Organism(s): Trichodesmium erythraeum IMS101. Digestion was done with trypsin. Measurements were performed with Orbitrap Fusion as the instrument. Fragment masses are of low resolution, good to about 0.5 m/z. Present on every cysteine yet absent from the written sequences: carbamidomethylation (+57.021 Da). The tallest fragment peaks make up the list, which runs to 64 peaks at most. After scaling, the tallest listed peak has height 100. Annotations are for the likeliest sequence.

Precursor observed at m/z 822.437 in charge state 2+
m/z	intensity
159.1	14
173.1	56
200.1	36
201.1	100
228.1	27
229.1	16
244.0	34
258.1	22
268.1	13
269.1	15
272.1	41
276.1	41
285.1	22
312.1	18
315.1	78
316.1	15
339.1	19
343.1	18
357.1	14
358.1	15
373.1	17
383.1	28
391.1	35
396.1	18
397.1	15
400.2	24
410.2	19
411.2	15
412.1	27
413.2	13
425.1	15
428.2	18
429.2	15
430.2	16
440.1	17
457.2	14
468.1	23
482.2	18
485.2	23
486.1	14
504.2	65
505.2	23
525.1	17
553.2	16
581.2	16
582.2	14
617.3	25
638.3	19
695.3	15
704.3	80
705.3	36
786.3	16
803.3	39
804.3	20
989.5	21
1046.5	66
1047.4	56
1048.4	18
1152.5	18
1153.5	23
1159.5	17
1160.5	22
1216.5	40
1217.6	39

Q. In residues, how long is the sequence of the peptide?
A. 15 residues long.

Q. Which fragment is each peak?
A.
* 159.1 = imm(W)
* 173.1 = a2+
* 201.1 = b2+
* 258.1 = y2-H2O+
* 276.1 = y2+
* 315.1 = b3+
* 373.1 = y3-H2O+
* 391.1 = y3+
* 400.2 = a4+
* 410.2 = b4-H2O+
* 428.2 = b4+
* 457.2 = a5+
* 468.1 = b5-NH3+
* 485.2 = b5+
* 504.2 = y4+
* 505.2 = y4+ isotope
* 581.2 = b6-NH3+
* 617.3 = y5+
* 638.3 = b7-NH3+
* 704.3 = y6+
* 705.3 = y6+ isotope
* 786.3 = y7-NH3+
* 803.3 = y7+
* 804.3 = y7+ isotope
* 989.5 = y8+
* 1046.5 = y9+
* 1047.4 = y9+ isotope
* 1159.5 = y10+
* 1216.5 = y11+

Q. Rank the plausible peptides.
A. AENLGLGWVSILDEK 0.99

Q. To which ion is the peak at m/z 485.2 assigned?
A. The peak at m/z 485.2 is assigned to b5+, which represents the first 5 residues (AENLG), charge 1+.